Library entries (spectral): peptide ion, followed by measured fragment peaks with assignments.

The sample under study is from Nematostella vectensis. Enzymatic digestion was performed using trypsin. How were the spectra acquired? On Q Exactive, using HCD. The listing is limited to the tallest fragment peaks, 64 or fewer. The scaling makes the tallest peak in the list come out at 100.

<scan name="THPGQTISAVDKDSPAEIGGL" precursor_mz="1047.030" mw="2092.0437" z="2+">
<mz>166.061 167.093 169.097 195.088 211.119 222.087 239.114 246.144 283.140 298.140 359.228 366.178 384.188 385.172 411.223 479.262 497.271 498.260 521.245 622.294 655.339 656.364 717.370 735.376 736.389 741.371 748.863 754.411 791.402 805.404 822.403 856.411 858.903 867.916 869.435 875.434 893.453 910.455 918.970 924.460 927.974 953.475 986.520 992.517 1000.454 1030.468 1038.019 1038.522 1101.540 1107.540 1112.558 1113.544 1199.586 1200.600 1271.642 1350.652 1358.680 1419.689 1437.683 1471.763 1496.719 1572.812 1609.786 1854.948</mz>
<intensity>6.5 15.2 6.2 33.0 8.8 18.2 100.0 5.8 23.1 15.5 7.3 9.7 10.8 5.0 7.7 12.8 11.4 5.2 8.7 5.1 7.5 20.6 6.8 14.0 5.2 5.7 10.2 10.6 5.6 12.4 4.9 7.4 6.6 13.9 10.4 5.1 8.1 9.6 7.0 18.2 39.4 5.1 12.5 17.2 6.1 5.6 9.1 13.8 12.5 12.6 9.7 11.0 10.5 11.9 6.3 6.6 18.6 4.9 7.6 6.3 11.3 8.3 8.5 29.8</intensity>
<assignment>"" "" "int. PA" "" "a2" "" "b2" "y3" "int. PGQ" "int. PAE" "y4" "" "int. PGQT" "int. SPAE" "int. PAEI" "" "int. PGQTI" "" "b5" "b6" "" "y7" "b7-H2O" "b7" "y15++" "" "" "" "" "" "b8" "" "b17-H2O++" "b17++" "" "b9-H2O" "b9" "" "y19-H2O++" "b18++" "y19++" "" "y10" "b10" "" "" "prec-H2O++" "prec-NH3++" "y11" "b11" "" "" "" "y12" "y13" "b13" "y14" "b14-H2O" "b14" "y15" "" "y16" "" "y19"</assignment>
</scan>
Est. probability: 99%

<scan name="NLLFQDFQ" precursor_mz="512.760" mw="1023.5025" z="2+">
<mz>71.086 72.081 84.045 84.081 85.102 86.093 86.097 87.056 88.040 97.932 101.071 102.055 104.053 111.044 120.081 129.055 129.102 130.050 136.076 141.102 147.076 147.113 155.118 159.092 165.102 183.113 200.139 227.066 227.175 228.134 229.156 233.164 235.107 244.092 245.092 259.107 261.160 262.118 263.103 276.134 277.115 282.182 294.144 308.676 313.223 323.207 324.192 328.129 330.181 341.218 373.150 374.133 375.202 377.145 389.220 391.160 409.172 488.284 504.247 510.237 519.222 538.243 601.262 724.324</mz>
<intensity>4.5 5.5 31.2 2.4 4.8 1.7 75.7 3.6 10.0 1.6 15.2 9.1 2.4 2.9 83.0 5.4 3.1 64.7 3.3 1.9 100.0 2.5 5.0 2.2 3.2 8.7 53.7 2.4 1.9 31.8 4.2 6.8 7.3 8.5 2.5 1.2 6.9 2.6 2.8 11.8 4.0 2.0 11.8 2.0 4.8 3.3 2.9 2.4 2.1 31.7 2.5 4.7 2.9 2.9 2.7 18.4 2.1 4.8 6.3 2.0 2.6 2.2 2.2 3.2</intensity>
<assignment>"" "" "Q-NH3 immonium" "" "" "" "L/I immonium" "a1" "D immonium" "" "Q immonium" "" "" "" "F immonium" "" "" "y1-NH3" "" "" "y1" "" "" "" "" "" "a2" "" "int. LL" "b2" "" "int. LF-CO" "int. DF-CO" "int. QD" "" "" "int. LF" "" "int. DF" "y2-H2O" "y2-NH3" "" "y2" "" "a3" "b3-H2O" "b3-NH3" "" "" "b3" "" "" "" "" "int. LFQ" "y3-H2O" "y3" "b4" "prec-NH3++" "" "y4-H2O" "" "" ""</assignment>
</scan>
Est. probability: 99%

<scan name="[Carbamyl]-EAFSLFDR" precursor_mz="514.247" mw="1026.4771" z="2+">
<mz>72.082 74.061 84.045 84.081 86.097 97.935 101.072 102.055 104.053 110.071 116.071 120.081 129.102 130.065 132.102 136.076 143.118 145.061 147.113 155.081 157.097 158.092 159.092 171.113 173.056 173.092 173.129 175.119 183.075 187.144 191.118 197.129 199.180 201.087 201.123 207.112 215.139 217.097 219.133 229.155 232.140 235.108 244.093 244.166 253.028 286.141 288.134 290.147 303.147 306.145 391.161 399.167 420.188 437.214 460.179 550.300 551.297 619.321 637.331 639.344 723.381 784.398 855.438 870.450</mz>
<intensity>18.2 2.3 14.0 4.5 84.8 7.4 1.5 44.6 2.8 7.5 1.6 70.8 15.4 1.6 7.2 12.6 2.0 44.2 1.5 4.1 4.8 1.6 5.4 2.8 100.0 7.0 5.4 36.4 2.4 9.4 5.2 1.8 1.6 4.4 6.4 5.6 4.9 1.8 7.3 32.0 1.8 6.7 44.4 6.0 1.5 1.8 4.9 5.4 2.0 1.6 2.0 2.3 5.5 22.5 2.0 17.4 5.8 1.7 49.2 1.6 1.5 22.4 17.6 1.7</intensity>
<assignment>"" "" "E-H2O immonium" "" "L/I immonium" "" "" "E immonium" "" "" "" "F immonium" "" "" "" "" "" "a1" "" "" "" "y1-NH3" "" "" "b1" "" "int. SL-CO" "y1" "" "" "" "" "" "" "int. SL" "int. FS-CO" "" "int. FS-H2O" "" "" "" "int. FS" "b2" "" "" "" "int. AFS-H2O" "y2" "" "int. AFS" "b3" "" "y3-NH3" "y3" "b4-H2O" "y4" "" "y5-H2O" "y5" "" "" "y6" "y7" ""</assignment>
</scan>
Est. probability: 90%